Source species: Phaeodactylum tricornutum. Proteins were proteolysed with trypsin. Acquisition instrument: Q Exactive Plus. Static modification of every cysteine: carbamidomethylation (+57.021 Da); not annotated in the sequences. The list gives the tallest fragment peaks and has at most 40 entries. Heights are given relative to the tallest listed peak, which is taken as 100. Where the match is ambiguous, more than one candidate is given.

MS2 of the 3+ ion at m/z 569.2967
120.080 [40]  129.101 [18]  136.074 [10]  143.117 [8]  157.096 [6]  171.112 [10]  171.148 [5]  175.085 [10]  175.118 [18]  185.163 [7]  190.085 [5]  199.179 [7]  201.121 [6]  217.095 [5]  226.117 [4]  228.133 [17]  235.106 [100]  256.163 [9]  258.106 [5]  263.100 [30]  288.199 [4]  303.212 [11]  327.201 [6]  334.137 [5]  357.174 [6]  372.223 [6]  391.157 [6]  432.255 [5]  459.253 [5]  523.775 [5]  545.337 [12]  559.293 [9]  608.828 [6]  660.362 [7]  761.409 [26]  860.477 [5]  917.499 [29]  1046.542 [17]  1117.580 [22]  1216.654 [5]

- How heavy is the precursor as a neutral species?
  Multiplying (m/z − 1.00728) by 3 gives a neutral mass of 1704.868 Da.

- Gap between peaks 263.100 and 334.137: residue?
  Between the peaks lies a gap of 71.037, matching alanine (A), for which the residue mass is 71.037.

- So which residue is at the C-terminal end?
  Arginine, i.e. R.

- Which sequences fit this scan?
  DFAGVVAEGVTDIEKR
Probability correct: 99%

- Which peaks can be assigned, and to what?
  y1 = 175.118, y2 = 303.212, y3 = 432.255, y4 = 545.337, y5 = 660.362, y6 = 761.409, y7 = 860.477, y8 = 917.499, y8^2 = 459.253, y9 = 1046.542, y9^2 = 523.775, y10 = 1117.580, y10^2 = 559.293, y11 = 1216.654, y11^2 = 608.828, b2 = 263.100, b3 = 334.137, b4 = 391.157, a2 = 235.106, int(GV-28) = 129.101, int(VA-28) = 143.117, int(GV) = 157.096, int(VA) = 171.112, int(VT) = 201.121, int(AGV) = 228.133, int(GVV) = 256.163, int(AEG) = 258.106, int(AGVV) = 327.201, int(VAEG) = 357.174, imm. F = 120.080

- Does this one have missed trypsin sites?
  1, namely after K15.

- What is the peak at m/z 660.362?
  It is y5 at m/z 660.362: the last 5 residues (DIEKR), charge 1+.

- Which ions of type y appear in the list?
  y1, y2, y3, y4, y5, y6, y7, y8, y9, y10 and y11.